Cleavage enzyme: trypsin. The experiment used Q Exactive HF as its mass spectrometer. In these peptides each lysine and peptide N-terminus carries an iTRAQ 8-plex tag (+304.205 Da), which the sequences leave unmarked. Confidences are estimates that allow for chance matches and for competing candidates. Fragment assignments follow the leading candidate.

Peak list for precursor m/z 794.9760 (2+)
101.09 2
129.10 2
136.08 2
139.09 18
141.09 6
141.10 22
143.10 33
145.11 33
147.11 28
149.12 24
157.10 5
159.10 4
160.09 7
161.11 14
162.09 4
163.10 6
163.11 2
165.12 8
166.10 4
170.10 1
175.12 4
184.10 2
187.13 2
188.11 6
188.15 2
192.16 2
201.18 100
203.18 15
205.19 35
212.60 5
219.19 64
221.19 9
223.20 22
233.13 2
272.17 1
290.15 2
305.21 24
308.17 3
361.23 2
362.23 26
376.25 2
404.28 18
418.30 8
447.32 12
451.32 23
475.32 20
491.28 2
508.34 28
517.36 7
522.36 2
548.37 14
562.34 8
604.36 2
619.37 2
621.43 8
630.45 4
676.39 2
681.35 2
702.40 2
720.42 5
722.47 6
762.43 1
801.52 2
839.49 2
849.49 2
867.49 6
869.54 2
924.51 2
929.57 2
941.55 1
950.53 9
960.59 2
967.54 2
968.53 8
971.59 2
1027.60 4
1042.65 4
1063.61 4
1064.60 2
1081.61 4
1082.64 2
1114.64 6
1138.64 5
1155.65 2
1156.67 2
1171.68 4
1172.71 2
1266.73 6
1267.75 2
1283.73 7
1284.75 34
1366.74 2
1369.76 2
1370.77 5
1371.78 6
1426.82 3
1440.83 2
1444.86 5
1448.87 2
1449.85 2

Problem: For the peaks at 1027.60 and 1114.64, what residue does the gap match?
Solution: Gap: 87.04 | Match: serine (S) | Residue mass: 87.03

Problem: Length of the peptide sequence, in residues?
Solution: Number of residues: 10.

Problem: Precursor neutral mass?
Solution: 1587.937 Da [(m/z − 1.00728) × 2].

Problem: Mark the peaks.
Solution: {"y1 +K": 451.32, "y2 +G": 508.34, "y3 +I": 621.43, "y4 +T": 722.47, "y5 +F": 869.54, "y7 +GT": 1027.60, "y8 +S": 1114.64, "b1 +G": 362.23, "b2 +L": 475.32, "b3 +S": 562.34, "b4 +G": 619.37, "b5 +T": 720.42, "b6 +F": 867.49, "b7 +T": 968.53, "b8 +I": 1081.61, "b9 +G": 1138.64, "b5-H2O": 702.40, "b7-H2O": 950.53, "b8-H2O": 1063.61, "a2": 447.32, "a6": 839.49, "tag ion": 305.21}

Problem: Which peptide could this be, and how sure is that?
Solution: GLSGTFTIGK
ID confidence: near certain

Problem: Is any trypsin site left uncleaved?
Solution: Missed cleavages: none.

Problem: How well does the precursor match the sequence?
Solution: Computed m/z 794.9796, giving -4.5 ppm error.

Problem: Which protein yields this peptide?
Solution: Heterochromatin protein 1-binding protein 3 (A0A3Q1EXL8), residues 209 to 218; the same sequence is also encoded elsewhere (other genes: 1).

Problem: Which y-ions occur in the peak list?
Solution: y1, y2, y3, y4, y5, y7 and y8.